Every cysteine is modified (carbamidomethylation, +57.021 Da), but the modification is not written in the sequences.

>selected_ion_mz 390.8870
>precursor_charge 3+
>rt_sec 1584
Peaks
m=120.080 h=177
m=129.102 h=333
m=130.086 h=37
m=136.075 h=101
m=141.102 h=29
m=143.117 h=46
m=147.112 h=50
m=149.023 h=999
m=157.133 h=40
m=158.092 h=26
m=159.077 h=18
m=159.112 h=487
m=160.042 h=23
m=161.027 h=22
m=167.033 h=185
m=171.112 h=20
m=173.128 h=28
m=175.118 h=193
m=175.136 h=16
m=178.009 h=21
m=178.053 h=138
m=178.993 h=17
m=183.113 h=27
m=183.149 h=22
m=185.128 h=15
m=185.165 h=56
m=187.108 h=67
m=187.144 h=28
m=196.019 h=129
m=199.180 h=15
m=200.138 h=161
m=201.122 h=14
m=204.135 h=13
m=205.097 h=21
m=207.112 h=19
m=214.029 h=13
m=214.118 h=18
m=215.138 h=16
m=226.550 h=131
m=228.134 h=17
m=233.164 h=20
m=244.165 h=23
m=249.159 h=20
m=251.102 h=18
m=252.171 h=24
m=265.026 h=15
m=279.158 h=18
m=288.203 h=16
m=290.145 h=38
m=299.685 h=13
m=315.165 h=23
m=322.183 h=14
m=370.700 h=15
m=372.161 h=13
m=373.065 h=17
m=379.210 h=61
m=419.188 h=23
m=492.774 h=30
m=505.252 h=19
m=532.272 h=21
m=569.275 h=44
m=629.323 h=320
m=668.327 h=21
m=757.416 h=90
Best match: SVNIKPLEDR (confident)
Modified residues: none | Formula: C50H87N15O17 | Calculated mass: 1169.6404 Da | Precursor error: -1.1 ppm | Share of listed intensity explained: 30% | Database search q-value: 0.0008
Fragment assignments: y1-NH3 at 158.092 | a2 at 159.112 | y1 at 175.118 | b2 at 187.108 | y2 at 290.145 | y5++ at 315.165 | y6-NH3++ at 370.700 | y6++ at 379.210 | y3 at 419.188 | y8++ at 492.774 | y4 at 532.272 | y5 at 629.323 | y6 at 757.416

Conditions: The sample: material: tomb wall material. Protein digestion was performed with trypsin. Instrument of acquisition: Orbitrap Exploris 480.